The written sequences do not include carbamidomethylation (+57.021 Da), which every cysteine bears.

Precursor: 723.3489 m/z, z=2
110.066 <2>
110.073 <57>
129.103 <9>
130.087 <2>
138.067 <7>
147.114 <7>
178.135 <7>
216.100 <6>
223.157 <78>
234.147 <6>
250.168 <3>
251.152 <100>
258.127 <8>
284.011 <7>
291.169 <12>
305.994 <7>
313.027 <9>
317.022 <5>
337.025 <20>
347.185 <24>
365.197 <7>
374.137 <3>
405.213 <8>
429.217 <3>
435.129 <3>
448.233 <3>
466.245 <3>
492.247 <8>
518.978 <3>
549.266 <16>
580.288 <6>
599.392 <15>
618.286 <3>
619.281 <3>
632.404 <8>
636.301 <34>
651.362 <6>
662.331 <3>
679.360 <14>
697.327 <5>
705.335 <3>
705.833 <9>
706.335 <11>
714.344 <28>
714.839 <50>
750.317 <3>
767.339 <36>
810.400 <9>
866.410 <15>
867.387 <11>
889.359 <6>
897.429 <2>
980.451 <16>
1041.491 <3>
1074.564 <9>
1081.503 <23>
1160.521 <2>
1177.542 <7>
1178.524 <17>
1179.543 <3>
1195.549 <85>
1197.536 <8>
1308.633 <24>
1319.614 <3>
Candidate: HLNTNVMSGSNGSK (99%)
Mods: none | Calculated mass: 1444.6729 Da | Matched intensity: 80% | Taxon: Homo sapiens
Fragment annotation: 110.073 Imm-H, 129.103 y1-H2O, 130.087 y1-NH3, 147.114 y1, 216.100 int NT, 223.157 a2, 234.147 y2, 251.152 b2, 291.169 y3, 347.185 b3-H2O, 365.197 b3, 405.213 y4, 448.233 b4-H2O, 466.245 b4, 492.247 y5, 549.266 y6, 580.288 b5, 618.286 y7-H2O, 636.301 y7, 651.362 a6, 662.331 b6-NH3, 679.360 b6, 714.344 precursor-H2O^2, 714.839 precursor-NH3^2, 750.317 y8-NH3, 767.339 y8, 810.400 b7, 866.410 y9, 897.429 b8, 980.451 y10, 1041.491 b10, 1081.503 y11, 1177.542 y12-H2O, 1178.524 y12-NH3, 1195.549 y12, 1308.633 y13

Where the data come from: Species sampled: Homo sapiens. Fragmentation = HCD.